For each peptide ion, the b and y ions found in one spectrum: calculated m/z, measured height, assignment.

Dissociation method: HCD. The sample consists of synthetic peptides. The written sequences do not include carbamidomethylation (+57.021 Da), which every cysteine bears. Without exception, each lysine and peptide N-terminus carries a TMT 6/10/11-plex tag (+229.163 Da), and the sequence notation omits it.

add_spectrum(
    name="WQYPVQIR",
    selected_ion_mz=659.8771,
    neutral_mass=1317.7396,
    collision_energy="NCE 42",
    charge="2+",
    mz_values=np.array([175.119, 288.203, 306.695, 416.250, 515.330, 544.308, 612.383, 707.371, 775.446, 804.424, 903.493, 1031.551]),
    intensity_values=np.array([999, 170, 10, 579, 30, 979, 330, 709, 170, 60, 310, 60]),
    annotation=["y1", "y2", "y5^2+", "b1", "y4", "b2", "y5", "b3", "y6", "b4", "b5", "b6"]
)

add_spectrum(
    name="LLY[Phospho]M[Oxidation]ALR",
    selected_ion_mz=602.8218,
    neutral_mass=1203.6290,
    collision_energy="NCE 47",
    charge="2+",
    mz_values=np.array([175.119, 288.203, 343.254, 359.240, 456.338, 699.368, 846.403]),
    intensity_values=np.array([999, 200, 749, 220, 719, 450, 30]),
    annotation=["y1", "y2", "b1", "y3", "b2", "b3", "b4"]
)

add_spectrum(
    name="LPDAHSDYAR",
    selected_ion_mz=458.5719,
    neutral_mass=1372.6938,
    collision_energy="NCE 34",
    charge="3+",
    mz_values=np.array([175.119, 246.156, 343.254, 374.672, 382.219, 409.219, 410.191, 425.735, 440.307, 467.704, 483.248, 516.231, 524.246, 555.334, 564.780, 600.298, 611.278, 626.371, 748.337, 819.374]),
    intensity_values=np.array([150, 30, 390, 430, 130, 360, 360, 60, 10, 10, 120, 100, 190, 999, 30, 10, 879, 500, 50, 10]),
    annotation=["y1", "y2", "b1", "y6^2+", "b5^2+", "y3", "y7^2+", "b6^2+", "b2", "y8^2+", "b7^2+", "y9^2+", "y4", "b3", "b8^2+", "b9^2+", "y5", "b4", "y6", "y7"]
)